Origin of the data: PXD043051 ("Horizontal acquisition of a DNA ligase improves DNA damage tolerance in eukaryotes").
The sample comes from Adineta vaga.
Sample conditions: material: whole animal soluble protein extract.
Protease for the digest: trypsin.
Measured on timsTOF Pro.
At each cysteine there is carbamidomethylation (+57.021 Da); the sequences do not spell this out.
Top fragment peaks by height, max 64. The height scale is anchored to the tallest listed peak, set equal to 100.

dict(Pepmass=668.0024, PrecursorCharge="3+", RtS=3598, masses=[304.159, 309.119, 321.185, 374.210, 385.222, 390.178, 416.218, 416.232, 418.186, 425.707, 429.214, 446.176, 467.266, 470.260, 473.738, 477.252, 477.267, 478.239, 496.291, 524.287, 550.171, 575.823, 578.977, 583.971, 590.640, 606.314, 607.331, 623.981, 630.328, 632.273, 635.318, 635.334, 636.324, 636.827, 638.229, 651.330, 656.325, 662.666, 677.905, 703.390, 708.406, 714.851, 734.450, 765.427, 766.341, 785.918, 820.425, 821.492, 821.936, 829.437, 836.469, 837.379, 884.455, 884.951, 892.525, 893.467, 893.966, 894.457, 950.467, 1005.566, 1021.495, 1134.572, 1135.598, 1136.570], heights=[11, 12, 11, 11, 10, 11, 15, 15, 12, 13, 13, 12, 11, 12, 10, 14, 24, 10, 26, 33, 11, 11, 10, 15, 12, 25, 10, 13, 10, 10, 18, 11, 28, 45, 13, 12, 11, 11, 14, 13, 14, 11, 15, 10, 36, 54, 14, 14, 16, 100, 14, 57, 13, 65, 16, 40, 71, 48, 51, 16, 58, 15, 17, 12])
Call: DTQSSLVHIALACEGVSSK
Confidence: almost certain
PTMs: only the fixed ones | Error: +0.8 ppm | Share of listed intensity explained: 50% | Backbone bonds with an ion: 11 of 18 | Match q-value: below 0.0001 | Precursor neutral mass: 2000.985 Da | Stretches of unproven order: D1-T2, S5-V7, G15-K19
Interpreted peaks:
int QSSL	416.218
b(8)-H2O++	425.707
y(5)	477.267
y(6)	606.314
y(12)++	636.324
y(7)	766.341
y(15)++	785.918
y(16)-H2O++	820.425
y(16)++	829.437
y(8)	837.379
y(17)-H2O++	884.455
y(17)-NH3++	884.951
y(17)++	893.467
y(17)++ 13C	893.966
y(9)	950.467
y(10)	1021.495
y(11)	1134.572